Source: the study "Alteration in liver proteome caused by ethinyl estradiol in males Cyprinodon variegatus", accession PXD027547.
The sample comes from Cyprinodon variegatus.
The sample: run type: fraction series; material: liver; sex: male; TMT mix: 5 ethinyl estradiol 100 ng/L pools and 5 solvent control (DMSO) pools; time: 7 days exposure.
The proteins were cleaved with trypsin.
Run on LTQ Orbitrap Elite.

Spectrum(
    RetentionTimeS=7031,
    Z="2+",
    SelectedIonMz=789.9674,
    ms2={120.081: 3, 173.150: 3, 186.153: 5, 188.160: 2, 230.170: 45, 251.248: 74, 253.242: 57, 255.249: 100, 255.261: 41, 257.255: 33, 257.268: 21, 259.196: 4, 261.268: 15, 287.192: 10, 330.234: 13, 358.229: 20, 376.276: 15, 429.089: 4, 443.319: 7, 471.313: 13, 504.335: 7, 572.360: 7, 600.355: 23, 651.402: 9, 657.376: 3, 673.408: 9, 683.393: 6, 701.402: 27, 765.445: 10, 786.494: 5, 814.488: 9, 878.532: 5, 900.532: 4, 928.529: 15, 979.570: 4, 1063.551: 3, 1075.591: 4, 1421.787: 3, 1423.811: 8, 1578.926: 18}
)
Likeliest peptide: (tmt)-GALETINFQK(tmt)
Chance of being right: 0.99
Mods: a TMT 6/10/11-plex tag on the N-terminus and a TMT 6/10/11-plex tag on K10; Intensity explained: 44%; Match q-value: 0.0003; Taxon: Cyprinodon variegatus; Observed mass: 1577.920 Da; Stretches of unproven order: none
Labelled peaks:
230.170: whole tag
701.402: b(5)
600.355: b(4)
358.229: b(2)
1578.926: prec
928.529: b(7)
376.276: y(1)
471.313: b(3)
330.234: a(2)
765.445: y(4)
287.192: b(1)
814.488: b(6)
651.402: y(3)
673.408: a(5)
443.319: a(3)
572.360: a(4)
504.335: y(2)
683.393: b(5)-H2O
786.494: a(6)
878.532: y(5)
979.570: y(6)
900.532: a(7)
1075.591: b(8)
259.196: a(1)
120.081: imm(F)